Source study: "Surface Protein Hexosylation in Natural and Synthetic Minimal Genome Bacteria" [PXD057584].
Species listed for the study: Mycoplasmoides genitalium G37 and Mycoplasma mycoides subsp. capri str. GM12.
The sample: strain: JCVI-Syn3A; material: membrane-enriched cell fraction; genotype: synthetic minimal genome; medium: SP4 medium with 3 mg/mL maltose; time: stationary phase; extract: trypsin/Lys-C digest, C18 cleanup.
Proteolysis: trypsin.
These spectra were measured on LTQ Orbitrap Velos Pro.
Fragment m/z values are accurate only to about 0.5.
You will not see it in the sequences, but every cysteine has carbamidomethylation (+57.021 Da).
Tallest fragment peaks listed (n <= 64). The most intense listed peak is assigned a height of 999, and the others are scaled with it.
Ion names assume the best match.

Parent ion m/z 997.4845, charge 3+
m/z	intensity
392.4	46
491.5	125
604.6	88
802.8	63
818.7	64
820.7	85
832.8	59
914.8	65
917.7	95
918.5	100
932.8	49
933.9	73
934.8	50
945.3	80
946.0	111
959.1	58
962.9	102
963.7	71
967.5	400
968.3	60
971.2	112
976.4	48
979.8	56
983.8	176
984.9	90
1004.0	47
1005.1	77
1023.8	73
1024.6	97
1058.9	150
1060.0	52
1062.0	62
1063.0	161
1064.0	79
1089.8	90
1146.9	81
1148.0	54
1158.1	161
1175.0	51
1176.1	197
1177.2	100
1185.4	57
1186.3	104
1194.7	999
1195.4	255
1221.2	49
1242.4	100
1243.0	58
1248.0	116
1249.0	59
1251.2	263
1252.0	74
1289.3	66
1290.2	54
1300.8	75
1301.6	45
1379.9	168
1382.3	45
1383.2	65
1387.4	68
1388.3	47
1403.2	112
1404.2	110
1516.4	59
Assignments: 820.7 (y7) | 983.8 (y8 +Y) | 1146.9 (y9 +Y) | 1248.0 (y10 +T) | 917.7 (y15^2+) | 1023.8 (y17^2+ +IV) | 392.4 (b3 +DLY) | 491.5 (b4 +V) | 604.6 (b5 +I) | 946.0 (b8 +PLM) | 1058.9 (b9 +I) | 1158.1 (b10 +V) | 1185.4 (y20-H2O^2+) | 984.9 (y8 isotope) | 1060.0 (b9 isotope) | 1148.0 (y9 isotope) | 1249.0 (y10 isotope)
Rank 1: DLYVIPLMIVTQDNQTYYDDENLSK
Confidence: strong
Molecular formula: C133H204N30O46S
Theoretical neutral mass: 2989.4267 Da
Precursor error: +1.7 ppm
Matched intensity: 23%
Protein: EDD, DegV family domain protein (TS59_0754, A0AAE2EIR6)
Residues: 23-47
Neutral mass: 2989.432 Da